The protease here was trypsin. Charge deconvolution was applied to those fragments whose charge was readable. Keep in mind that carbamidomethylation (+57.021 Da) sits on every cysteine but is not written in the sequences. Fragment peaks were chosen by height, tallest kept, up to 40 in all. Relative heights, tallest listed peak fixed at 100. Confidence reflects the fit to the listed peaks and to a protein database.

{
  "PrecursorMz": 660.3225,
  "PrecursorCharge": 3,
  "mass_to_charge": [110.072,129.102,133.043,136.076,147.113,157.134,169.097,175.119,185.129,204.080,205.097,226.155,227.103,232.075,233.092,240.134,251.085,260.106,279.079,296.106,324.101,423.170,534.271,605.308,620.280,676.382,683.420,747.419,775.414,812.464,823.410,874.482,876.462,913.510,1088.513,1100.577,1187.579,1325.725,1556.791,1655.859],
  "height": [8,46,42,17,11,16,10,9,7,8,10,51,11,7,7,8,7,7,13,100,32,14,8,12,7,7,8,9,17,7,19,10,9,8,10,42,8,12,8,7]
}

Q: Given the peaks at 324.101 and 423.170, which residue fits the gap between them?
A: The peaks are 99.069 apart, matching valine (V) with residue mass 99.068.

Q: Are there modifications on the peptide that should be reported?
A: No, nothing to report.

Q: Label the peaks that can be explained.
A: {"296.11": "a2", "226.16": "int(PK)", "129.10": "y1-H2O", "133.04": "a1", "1100.58": "y10", "324.10": "b2", "136.08": "imm. Y", "775.41": "y7", "157.13": "int(LA-CO)", "423.17": "b3", "1325.73": "y12", "605.31": "y5", "227.10": "int(PE)", "147.11": "y1", "874.48": "y8", "169.10": "int(AP)", "204.08": "int(CA-CO)", "1556.79": "y14", "534.27": "y4", "232.08": "int(CA)", "1655.86": "y15", "185.13": "int(LA)", "260.11": "int(VC)"}

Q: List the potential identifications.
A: CYVCAPKPEVGLACNLK
Confidence: confident

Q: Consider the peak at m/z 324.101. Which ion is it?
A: The signal at m/z 324.101 is annotated b2: the first 2 residues (CY), charge 1+.

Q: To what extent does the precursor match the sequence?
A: With a calculated m/z of 660.3231, the error comes to -0.9 ppm.

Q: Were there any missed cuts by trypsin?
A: No missed cleavages.

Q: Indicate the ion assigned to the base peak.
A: The ion a2 accounts for m/z 296.106: the first 2 residues (CY), charge 1+, minus CO.